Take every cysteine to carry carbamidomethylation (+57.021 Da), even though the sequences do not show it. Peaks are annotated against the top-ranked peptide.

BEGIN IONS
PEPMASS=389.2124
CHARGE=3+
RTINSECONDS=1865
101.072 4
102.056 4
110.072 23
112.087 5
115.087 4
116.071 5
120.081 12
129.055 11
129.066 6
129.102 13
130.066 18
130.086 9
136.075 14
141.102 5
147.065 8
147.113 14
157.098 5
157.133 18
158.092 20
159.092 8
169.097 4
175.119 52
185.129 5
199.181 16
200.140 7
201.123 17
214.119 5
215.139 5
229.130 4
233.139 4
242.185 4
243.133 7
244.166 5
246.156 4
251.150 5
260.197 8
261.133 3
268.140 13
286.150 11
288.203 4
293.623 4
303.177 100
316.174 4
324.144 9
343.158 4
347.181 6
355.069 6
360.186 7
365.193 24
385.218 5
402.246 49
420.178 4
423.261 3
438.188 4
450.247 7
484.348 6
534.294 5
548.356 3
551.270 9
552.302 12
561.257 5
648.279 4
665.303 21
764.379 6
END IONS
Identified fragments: internal GA-28 at 101.072; Imm-H at 110.072; Imm-R-17 at 112.087; internal GA at 129.066; internal VG-28 at 129.102; internal VG at 157.098; y1-17 at 158.092; Imm-W at 159.092; y1 at 175.119; a2 at 200.140; internal NV at 214.119; y2-17 at 229.130; y2 at 246.156; internal LH at 251.150; y3-17 at 286.150; y3 at 303.177; internal HW at 324.144; b3-18 at 347.181; b3 at 365.193; y4-17 at 385.218; y4 at 402.246; internal HWN at 438.188; b4 at 551.270; b6 at 764.379
Ranking:
1. NLHWNVVGAR | 99%
Intensity explained: 55%; Bond coverage: 6 of 9; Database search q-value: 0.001; Neutral mass: 1164.615 Da; Termini: one end was not made by the enzyme; Stretches of unproven order: N1-H3, N5-V6

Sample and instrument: Protein digestion was performed with trypsin. Instrument = Q Exactive HF; fragmentation = HCD.